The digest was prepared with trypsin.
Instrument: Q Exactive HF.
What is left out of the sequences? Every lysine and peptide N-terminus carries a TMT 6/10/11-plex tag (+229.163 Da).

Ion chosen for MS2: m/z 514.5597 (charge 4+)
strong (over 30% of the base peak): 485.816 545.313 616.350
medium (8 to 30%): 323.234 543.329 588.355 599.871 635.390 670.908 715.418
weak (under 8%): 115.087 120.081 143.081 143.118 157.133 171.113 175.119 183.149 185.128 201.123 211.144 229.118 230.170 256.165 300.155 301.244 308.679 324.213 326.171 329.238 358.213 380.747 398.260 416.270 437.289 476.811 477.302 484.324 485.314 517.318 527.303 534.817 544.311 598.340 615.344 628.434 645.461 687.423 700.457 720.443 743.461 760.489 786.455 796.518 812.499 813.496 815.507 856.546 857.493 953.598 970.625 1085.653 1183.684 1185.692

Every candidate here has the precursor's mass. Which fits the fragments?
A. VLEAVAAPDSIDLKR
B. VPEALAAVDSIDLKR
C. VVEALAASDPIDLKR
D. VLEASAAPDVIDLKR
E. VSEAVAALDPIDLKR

VSEAVAALDPIDLKR, option E.

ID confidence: very high
Peak identities:
y1 +R 175.119
y3 +LK 645.461
y3++ 323.234
y4 +D 760.489
y4++ 380.747
y5++ +I 437.289
y6 +P 970.625
y6++ 485.816
y6+++ 324.213
y7 +D 1085.653
y7++ 543.329
y8++ +L 599.871
y9++ +A 635.390
y10++ +A 670.908
y11++ +V 720.443
b1 +V 329.238
b2 +S 416.270
b3 +E 545.313
b4 +A 616.350
b5 +V 715.418
b6 +A 786.455
b7 +A 857.493
y3-NH3 628.434
y4-NH3 743.461
y5-NH3 856.546
y6-NH3 953.598
y6-H2O++ 476.811
y6-NH3++ 477.302
y7-NH3++ 534.817
b2-H2O 398.260
b3-H2O 527.303
b4-H2O 598.340
a1 301.244
a3 517.318
a4 588.355
a5 687.423
int(AA-CO) 115.087
int(AA) 143.081
int(AV-CO) 143.118
int(AL-CO) 157.133
int(AV) 171.113
int(PI-CO) 183.149
int(AL) 185.128
int(LD-CO) 201.123
int(PI) 211.144
int(LD) 229.118
int(AAL) 256.165
int(EAV) 300.155
int(LDP) 326.171
int(PIDLK) 796.518
whole tag 230.170